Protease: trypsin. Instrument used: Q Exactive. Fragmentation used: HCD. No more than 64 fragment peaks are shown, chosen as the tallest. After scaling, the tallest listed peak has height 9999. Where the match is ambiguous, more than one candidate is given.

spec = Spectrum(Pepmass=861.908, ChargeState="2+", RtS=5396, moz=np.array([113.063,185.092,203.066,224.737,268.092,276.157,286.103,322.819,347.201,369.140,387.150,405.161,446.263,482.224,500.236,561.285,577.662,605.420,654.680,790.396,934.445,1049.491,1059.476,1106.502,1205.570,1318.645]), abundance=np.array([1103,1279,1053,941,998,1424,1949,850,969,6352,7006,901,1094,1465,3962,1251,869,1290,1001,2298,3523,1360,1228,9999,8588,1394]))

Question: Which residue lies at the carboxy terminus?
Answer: Lysine, i.e. K.

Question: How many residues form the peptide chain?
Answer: Number of residues: 17.

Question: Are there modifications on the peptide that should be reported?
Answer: No reportable modification.

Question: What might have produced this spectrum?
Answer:
#1 DSTTIVGDGSTQDAVEK, probability 99%

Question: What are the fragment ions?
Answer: 203.066 is b2+ | 276.157 is y2+ | 286.103 is b3-H2O+ | 387.150 is b4-H2O+ | 405.161 is b4+ | 446.263 is y4+ | 500.236 is b5-H2O+ | 561.285 is y5+ | 790.396 is y7+ | 934.445 is y9+ | 1049.491 is y10+ | 1106.502 is y11+ | 1205.570 is y12+ | 1318.645 is y13+